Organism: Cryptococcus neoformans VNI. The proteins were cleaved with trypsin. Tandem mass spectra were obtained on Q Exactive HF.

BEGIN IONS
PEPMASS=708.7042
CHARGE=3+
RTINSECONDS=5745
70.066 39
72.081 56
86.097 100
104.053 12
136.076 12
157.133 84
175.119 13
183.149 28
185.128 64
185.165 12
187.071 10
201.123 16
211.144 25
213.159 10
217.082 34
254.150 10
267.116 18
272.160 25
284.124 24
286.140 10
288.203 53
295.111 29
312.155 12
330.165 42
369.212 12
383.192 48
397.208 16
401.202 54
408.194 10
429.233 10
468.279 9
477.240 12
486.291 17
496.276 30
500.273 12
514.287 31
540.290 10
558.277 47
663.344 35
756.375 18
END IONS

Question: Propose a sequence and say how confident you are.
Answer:
  ALSEIVGEPLPYDTVHDLR, 0.99

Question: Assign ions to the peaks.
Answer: 175.12 (y1), 288.20 (y2), 540.29 (y4), 558.28 (y9 2+), 663.34 (y11 2+), 756.38 (y13 2+), 185.13 (b2), 272.16 (b3), 401.20 (b4), 514.29 (b5), 254.15 (b3-H2O), 383.19 (b4-H2O), 496.28 (b5-H2O), 157.13 (a2), 486.29 (a5), 183.15 (PL-CO internal), 185.17 (IV-CO internal), 187.07 (GE internal), 201.12 (LS internal), 211.14 (PL internal), 213.16 (IV internal), 217.08 (SE internal), 284.12 (GEP internal), 286.14 (VGE internal), 312.16 (LSE-H2O internal), 330.17 (LSE internal), 397.21 (GEPL internal), 429.23 (SEIV internal), 70.07 (P immonium), 72.08 (V immonium), 86.10 (L/I immonium), 136.08 (Y immonium)

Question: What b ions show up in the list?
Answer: b2, b3, b4 and b5.

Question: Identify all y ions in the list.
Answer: y1, y2, y4, y9, y11 and y13.

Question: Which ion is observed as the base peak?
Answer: The signal at m/z 86.097 is annotated L/I immonium: the immonium ion of leucine or isoleucine.